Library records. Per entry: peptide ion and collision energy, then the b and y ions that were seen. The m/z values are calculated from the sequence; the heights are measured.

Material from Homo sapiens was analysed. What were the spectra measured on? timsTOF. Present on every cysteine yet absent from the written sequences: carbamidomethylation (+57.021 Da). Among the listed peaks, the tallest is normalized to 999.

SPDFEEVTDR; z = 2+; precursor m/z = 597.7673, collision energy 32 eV
290.146 267 y2
300.119 145 b3
391.194 311 y3
447.187 162 b4
490.262 102 y4
576.230 135 b5
619.305 999 y5
705.273 209 b6
748.347 608 y6
804.341 157 b7
895.416 882 y7
905.389 155 b8
1010.443 538 y8
1020.416 125 b9
1107.495 199 y9

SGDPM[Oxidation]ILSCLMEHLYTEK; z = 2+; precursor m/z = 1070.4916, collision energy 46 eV
276.155 419 y2
377.203 184 y3
504.176 184 b5
540.266 480 y4
617.260 396 b6
730.344 999 b7
790.409 212 y6
817.376 642 b8
977.407 240 b9
1050.492 335 y8
1163.577 240 y9
1410.639 162 y11

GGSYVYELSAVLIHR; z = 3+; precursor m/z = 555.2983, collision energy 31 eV
312.178 580 y2
425.262 657 y3
454.787 999 y8²⁺
538.346 552 y4
600.840 504 y10²⁺
708.452 638 y6
756.320 495 b7
795.484 866 y7
908.568 238 y8

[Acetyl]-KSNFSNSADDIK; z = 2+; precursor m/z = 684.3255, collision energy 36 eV
260.197 450 y2
372.188 548 b3
375.224 529 y3
519.256 803 b4
648.320 637 y6
762.363 509 y7
849.395 490 y8
878.400 539 b8
996.463 685 y9
1108.454 999 b10
1110.506 431 y10
1197.538 362 y11
1221.538 431 b11

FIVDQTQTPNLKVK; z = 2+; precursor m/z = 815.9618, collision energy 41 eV
360.228 999 b3
603.314 883 b5
704.361 322 b6
1156.668 694 y10
1271.695 669 y11
1484.811 281 b13